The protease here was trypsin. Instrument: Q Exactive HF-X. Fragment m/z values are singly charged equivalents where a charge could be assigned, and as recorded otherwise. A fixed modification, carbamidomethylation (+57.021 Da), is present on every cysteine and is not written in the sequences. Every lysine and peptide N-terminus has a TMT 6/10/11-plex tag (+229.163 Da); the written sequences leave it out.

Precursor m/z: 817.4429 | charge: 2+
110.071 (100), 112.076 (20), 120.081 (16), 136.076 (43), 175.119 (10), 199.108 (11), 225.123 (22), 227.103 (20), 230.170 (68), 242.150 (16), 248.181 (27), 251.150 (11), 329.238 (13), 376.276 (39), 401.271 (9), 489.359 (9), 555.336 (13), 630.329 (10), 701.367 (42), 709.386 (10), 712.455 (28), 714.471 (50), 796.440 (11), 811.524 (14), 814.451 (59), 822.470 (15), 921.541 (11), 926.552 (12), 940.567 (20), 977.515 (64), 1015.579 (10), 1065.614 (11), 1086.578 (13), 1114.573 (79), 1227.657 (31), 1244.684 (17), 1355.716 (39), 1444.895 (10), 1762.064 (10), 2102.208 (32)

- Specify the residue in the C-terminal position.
  Residue: phenylalanine (F).

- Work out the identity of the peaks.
  b(4) = 630.329; b(5) = 701.367; b(6) = 814.451; b(7) = 977.515; b(8) = 1114.573; b(9) = 1227.657; b(10) = 1355.716; b(6)-H2O = 796.440; a(8) = 1086.578; internal LQ = 242.150; internal HL = 251.150; imm H = 110.071; imm F = 120.081; imm Y = 136.076; whole tag = 230.170

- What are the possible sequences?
  EAEAAIYHLQLF
Posterior probability: 0.99
Not ruled out: none

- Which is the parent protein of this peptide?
  Pyruvate kinase PKM (PKM, P14618), residues 384 to 395.